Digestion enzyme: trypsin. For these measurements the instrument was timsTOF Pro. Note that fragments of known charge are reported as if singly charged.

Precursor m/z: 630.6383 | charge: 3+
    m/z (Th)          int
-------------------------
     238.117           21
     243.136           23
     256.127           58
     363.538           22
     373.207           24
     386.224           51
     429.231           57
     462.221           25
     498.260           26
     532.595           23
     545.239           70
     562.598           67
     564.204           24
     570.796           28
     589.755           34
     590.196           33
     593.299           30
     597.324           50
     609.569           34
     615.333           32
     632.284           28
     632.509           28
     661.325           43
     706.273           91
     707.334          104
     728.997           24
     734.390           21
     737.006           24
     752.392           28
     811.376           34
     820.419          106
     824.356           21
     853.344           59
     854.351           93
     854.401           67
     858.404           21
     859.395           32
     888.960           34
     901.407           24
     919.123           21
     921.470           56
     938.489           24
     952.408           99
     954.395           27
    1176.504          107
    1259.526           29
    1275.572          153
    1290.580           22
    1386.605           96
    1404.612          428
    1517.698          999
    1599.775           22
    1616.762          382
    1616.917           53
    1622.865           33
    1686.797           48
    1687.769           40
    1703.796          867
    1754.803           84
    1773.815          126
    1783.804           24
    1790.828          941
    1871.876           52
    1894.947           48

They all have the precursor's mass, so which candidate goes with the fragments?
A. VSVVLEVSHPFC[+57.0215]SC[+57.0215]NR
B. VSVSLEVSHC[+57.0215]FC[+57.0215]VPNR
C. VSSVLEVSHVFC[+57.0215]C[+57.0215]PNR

C - VSSVLEVSHVFC[+57.0215]C[+57.0215]PNR.

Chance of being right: 0.99
Peak identities: int. LE at 243.136, b3-H2O at 256.127, b4 at 373.207, int. SVLE at 429.231, y8^2 at 545.239, b6-H2O at 597.324, b6 at 615.333, y5 at 706.273, y6 at 853.344, b15^2 at 858.404, b9 at 938.489, y7 at 952.408, y9 at 1176.504, y10 at 1275.572, y11-H2O at 1386.605, y11 at 1404.612, y12 at 1517.698, y13 at 1616.762, y14 at 1703.796, y15-NH3 at 1773.815, y15 at 1790.828